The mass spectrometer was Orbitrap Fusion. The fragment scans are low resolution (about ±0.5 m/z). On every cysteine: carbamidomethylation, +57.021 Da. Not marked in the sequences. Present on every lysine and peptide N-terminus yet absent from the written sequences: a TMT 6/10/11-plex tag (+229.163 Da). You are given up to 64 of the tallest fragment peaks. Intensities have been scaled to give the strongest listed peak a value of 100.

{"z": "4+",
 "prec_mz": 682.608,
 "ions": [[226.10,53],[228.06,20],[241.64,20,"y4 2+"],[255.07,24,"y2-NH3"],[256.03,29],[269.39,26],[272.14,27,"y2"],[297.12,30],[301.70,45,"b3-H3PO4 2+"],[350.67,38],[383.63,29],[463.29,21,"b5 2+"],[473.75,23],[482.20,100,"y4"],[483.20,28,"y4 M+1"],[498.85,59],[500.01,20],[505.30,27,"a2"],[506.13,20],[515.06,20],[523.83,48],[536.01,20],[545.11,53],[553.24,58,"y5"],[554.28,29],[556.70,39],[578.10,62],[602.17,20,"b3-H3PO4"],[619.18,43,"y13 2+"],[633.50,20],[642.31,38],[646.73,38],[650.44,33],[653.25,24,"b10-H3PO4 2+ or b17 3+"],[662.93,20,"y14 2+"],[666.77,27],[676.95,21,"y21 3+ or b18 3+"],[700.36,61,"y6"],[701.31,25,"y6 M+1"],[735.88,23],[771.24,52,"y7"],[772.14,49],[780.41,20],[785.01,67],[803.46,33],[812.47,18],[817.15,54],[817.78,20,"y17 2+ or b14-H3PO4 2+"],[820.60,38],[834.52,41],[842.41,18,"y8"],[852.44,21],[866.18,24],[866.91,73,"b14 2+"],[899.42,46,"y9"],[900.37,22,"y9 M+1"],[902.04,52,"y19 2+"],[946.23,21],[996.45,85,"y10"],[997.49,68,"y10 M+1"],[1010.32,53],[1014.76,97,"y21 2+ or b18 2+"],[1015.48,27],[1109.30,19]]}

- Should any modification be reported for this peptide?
  Yes. To be listed: oxidation on M1 and phosphorylation on S3.

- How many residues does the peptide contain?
  The peptide is 24 residues long.

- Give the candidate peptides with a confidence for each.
  M[+15.9949]RS[+79.9663]PQPARPGSAAVPGAAFAPIPR, 98%